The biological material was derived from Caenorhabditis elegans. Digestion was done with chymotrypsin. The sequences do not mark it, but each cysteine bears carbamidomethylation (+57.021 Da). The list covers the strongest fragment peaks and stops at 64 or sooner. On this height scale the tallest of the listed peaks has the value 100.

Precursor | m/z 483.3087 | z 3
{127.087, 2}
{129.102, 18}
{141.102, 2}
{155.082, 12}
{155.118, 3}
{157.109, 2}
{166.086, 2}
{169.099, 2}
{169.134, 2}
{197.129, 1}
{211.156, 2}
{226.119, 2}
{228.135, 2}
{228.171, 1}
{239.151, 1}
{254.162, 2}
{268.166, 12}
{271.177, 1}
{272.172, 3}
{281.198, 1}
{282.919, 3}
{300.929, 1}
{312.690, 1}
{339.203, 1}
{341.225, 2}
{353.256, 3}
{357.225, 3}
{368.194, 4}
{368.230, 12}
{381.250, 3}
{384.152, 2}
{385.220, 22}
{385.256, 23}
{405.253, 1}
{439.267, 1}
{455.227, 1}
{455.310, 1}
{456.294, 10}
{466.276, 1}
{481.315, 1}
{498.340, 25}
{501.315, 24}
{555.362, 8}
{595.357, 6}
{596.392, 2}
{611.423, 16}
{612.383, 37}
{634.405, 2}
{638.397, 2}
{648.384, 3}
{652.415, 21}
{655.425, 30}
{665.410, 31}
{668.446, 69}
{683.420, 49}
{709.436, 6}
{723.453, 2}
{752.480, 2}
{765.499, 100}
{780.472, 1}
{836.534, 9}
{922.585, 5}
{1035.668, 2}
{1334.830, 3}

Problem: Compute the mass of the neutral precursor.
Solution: Neutral mass = 3 × (m/z − 1.00728) = 1446.904 Da.

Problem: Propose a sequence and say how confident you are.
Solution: RVEVKAPGIIPRL 99%

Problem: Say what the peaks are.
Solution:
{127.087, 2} [internal PG-CO]
{129.102, 18} [n/a]
{141.102, 2} [internal AP-CO]
{155.082, 12} [internal PG]
{155.118, 3} [n/a]
{157.109, 2} [n/a]
{166.086, 2} [n/a]
{169.099, 2} [internal AP]
{169.134, 2} [n/a]
{197.129, 1} [n/a]
{211.156, 2} [n/a]
{226.119, 2} [internal APG]
{228.135, 2} [n/a]
{228.171, 1} [internal VK]
{239.151, 1} [b2-NH3]
{254.162, 2} [internal PR]
{268.166, 12} [internal PGI]
{271.177, 1} [y2-NH3]
{272.172, 3} [n/a]
{281.198, 1} [n/a]
{282.919, 3} [n/a]
{300.929, 1} [n/a]
{312.690, 1} [n/a]
{339.203, 1} [internal APGI]
{341.225, 2} [n/a]
{353.256, 3} [n/a]
{357.225, 3} [a3]
{368.194, 4} [b3-NH3]
{368.230, 12} [y3-NH3]
{381.250, 3} [internal PGII]
{384.152, 2} [n/a]
{385.220, 22} [b3]
{385.256, 23} [y3]
{405.253, 1} [n/a]
{439.267, 1} [n/a]
{455.227, 1} [n/a]
{455.310, 1} [n/a]
{456.294, 10} [n/a]
{466.276, 1} [b4-H2O]
{481.315, 1} [y4-NH3]
{498.340, 25} [y4]
{501.315, 24} [n/a]
{555.362, 8} [n/a]
{595.357, 6} [b5-NH3]
{596.392, 2} [n/a]
{611.423, 16} [y5]
{612.383, 37} [b5]
{634.405, 2} [internal PGIIPR]
{638.397, 2} [n/a]
{648.384, 3} [n/a]
{652.415, 21} [n/a]
{655.425, 30} [a6]
{665.410, 31} [b6-H2O]
{668.446, 69} [y6]
{683.420, 49} [b6]
{709.436, 6} [n/a]
{723.453, 2} [n/a]
{752.480, 2} [a7]
{765.499, 100} [y7]
{780.472, 1} [b7]
{836.534, 9} [y8]
{922.585, 5} [n/a]
{1035.668, 2} [n/a]
{1334.830, 3} [n/a]

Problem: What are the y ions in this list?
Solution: y3, y4, y5, y6, y7 and y8.

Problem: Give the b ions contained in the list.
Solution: b3, b5, b6 and b7.

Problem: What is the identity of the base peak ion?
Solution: m/z 765.499 represents y7, namely the last 7 residues (PGIIPRL), charge 1+.